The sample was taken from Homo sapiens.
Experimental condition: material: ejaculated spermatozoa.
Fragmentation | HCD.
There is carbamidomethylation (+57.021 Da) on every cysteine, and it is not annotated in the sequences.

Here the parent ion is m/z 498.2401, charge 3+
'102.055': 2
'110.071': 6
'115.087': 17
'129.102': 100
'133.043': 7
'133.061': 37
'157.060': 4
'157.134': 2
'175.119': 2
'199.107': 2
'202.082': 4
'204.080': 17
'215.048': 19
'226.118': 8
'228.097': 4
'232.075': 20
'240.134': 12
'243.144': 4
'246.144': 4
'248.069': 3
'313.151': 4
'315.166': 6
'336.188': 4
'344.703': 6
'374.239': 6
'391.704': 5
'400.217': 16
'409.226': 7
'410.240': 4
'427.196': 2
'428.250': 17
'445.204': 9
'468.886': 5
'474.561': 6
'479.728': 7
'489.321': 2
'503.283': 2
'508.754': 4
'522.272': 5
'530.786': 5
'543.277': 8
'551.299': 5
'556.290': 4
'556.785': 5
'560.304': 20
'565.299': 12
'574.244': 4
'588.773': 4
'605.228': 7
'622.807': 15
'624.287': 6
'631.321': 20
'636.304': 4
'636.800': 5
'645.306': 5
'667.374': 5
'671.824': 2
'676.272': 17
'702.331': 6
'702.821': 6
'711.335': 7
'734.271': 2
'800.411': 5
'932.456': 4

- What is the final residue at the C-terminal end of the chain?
  N, asparagine.

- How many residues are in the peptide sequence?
  13 residues in total.

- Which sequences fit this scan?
  ACSNKDEKGEKIN
Assignment confidence: 0.99

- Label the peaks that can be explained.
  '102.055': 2 imm. E
'110.071': 6 unknown
'115.087': 17 unknown
'129.102': 100 unknown
'133.043': 7 imm. C(cam)
'133.061': 37 y1
'157.060': 4 unknown
'157.134': 2 unknown
'175.119': 2 unknown
'199.107': 2 unknown
'202.082': 4 int(SN)
'204.080': 17 a2
'215.048': 19 unknown
'226.118': 8 unknown
'228.097': 4 unknown
'232.075': 20 b2
'240.134': 12 unknown
'243.144': 4 int(NK)
'246.144': 4 y2
'248.069': 3 int(CS)
'313.151': 4 unknown
'315.166': 6 int(EKG)
'336.188': 4 y6-17(2+)
'344.703': 6 y6(2+)
'374.239': 6 y3
'391.704': 5 unknown
'400.217': 16 y7-18(2+)
'409.226': 7 y7(2+)
'410.240': 4 unknown
'427.196': 2 unknown
'428.250': 17 int(GEKI)
'445.204': 9 int(SNKD)
'468.886': 5 unknown
'474.561': 6 y12(3+)
'479.728': 7 unknown
'489.321': 2 unknown
'503.283': 2 y4
'508.754': 4 unknown
'522.272': 5 y9-17(2+)
'530.786': 5 y9(2+)
'543.277': 8 y5-17
'551.299': 5 unknown
'556.290': 4 unknown
'556.785': 5 unknown
'560.304': 20 y5
'565.299': 12 unknown
'574.244': 4 unknown
'588.773': 4 unknown
'605.228': 7 unknown
'622.807': 15 y11-17(2+)
'624.287': 6 b11(2+)
'631.321': 20 y11(2+)
'636.304': 4 unknown
'636.800': 5 unknown
'645.306': 5 unknown
'667.374': 5 unknown
'671.824': 2 b12-18(2+)
'676.272': 17 b6
'702.331': 6 y12-18(2+)
'702.821': 6 y12-17(2+)
'711.335': 7 y12(2+)
'734.271': 2 unknown
'800.411': 5 y7-17
'932.456': 4 unknown